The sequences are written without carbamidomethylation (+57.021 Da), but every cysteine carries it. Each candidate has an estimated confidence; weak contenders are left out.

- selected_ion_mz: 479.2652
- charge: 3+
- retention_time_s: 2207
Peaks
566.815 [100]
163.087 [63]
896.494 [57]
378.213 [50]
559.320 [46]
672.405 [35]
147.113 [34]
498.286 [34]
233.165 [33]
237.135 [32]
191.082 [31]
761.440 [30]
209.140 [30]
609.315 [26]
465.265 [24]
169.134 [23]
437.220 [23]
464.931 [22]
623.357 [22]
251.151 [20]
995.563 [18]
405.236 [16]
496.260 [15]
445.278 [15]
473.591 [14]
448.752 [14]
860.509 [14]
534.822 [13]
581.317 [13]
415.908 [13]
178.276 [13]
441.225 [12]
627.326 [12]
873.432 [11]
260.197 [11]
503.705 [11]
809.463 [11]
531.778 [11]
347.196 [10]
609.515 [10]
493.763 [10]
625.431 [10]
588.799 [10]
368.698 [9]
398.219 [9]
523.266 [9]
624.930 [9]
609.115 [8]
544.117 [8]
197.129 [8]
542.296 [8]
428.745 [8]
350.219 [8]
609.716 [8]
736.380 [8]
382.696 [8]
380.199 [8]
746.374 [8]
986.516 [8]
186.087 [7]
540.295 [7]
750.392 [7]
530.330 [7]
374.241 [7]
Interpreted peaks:
147.113 → y1 +K
260.197 → y2 +I
374.241 → y3 +N
445.278 → y4 +A
559.320 → y5 +N
672.405 → y6 +L
809.463 → y7 +H
405.236 → y7++
896.494 → y8 +S
448.752 → y8++
995.563 → y9 +V
498.286 → y9++
566.815 → y10++ +H
378.213 → y10+++
623.357 → y11++ +I
415.908 → y11+++
191.082 → b1 +(carb)-F
441.225 → b3 +IH
540.295 → b4 +V
627.326 → b5 +S
382.696 → b6++ +H
496.260 → b8++ +LN
531.778 → b9++ +A
588.799 → b10++ +N
542.296 → y5-NH3
609.315 → b5-H2O
746.374 → b6-H2O
523.266 → b9-NH3++
163.087 → a1
473.591 → precursor-NH3+++
186.087 → int NA
209.140 → int HV-CO
237.135 → int HV
251.151 → int IH
350.219 → int IHV
Sequence: (carb)-FIHVSHLNANIK - probable, 85%
Modified residues: carbamylation on the N-terminus; Theoretical neutral mass: 1434.7732 Da; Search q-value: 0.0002

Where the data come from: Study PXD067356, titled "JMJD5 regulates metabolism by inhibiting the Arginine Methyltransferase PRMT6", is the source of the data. The study covers Homo sapiens and Mus musculus. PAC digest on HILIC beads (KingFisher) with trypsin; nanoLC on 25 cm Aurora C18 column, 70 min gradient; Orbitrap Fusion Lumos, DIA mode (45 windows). The sample: genotype: JMJD5 wild type. The digesting enzyme was trypsin. Tandem mass spectra were obtained on Orbitrap Fusion Lumos by means of HCD fragmentation.